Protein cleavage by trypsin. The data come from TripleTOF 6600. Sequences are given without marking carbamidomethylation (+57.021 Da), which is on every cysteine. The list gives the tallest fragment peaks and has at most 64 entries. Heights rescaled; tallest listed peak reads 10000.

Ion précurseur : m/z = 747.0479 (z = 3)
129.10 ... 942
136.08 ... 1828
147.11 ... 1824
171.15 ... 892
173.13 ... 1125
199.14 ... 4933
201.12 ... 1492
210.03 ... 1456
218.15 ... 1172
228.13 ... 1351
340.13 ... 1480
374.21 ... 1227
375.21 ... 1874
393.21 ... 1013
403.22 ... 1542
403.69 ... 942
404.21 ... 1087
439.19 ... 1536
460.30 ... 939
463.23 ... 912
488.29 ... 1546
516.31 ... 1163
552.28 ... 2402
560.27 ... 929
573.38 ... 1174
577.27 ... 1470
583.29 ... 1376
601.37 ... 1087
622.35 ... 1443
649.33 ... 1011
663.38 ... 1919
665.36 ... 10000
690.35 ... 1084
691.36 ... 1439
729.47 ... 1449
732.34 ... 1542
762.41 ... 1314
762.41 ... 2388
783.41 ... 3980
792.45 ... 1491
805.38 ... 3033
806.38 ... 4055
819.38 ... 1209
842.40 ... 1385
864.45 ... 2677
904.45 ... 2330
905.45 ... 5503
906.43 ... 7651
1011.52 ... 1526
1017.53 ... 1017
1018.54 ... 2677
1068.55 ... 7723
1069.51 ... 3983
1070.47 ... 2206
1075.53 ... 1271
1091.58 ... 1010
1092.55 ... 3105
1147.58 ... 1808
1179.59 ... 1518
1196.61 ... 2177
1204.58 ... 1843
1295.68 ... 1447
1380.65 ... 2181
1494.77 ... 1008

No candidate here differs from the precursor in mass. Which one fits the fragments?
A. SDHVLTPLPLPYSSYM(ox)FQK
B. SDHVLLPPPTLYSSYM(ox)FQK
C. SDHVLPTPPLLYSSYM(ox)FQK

Chosen: B (SDHVLLPPPTLYSSYM(ox)FQK). A count of matched b and y ions gives 6 for A, 9 for B and 7 for C.

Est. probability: 90%
Annotation: y1-H2O 129.10; imm(Y) 136.08; y1 147.11; b3 340.13; b4 439.19; b5 552.28; b6 665.36; y5 732.34; b7 762.41; y6 819.38; y7-CH4SO 842.40; y11 1380.65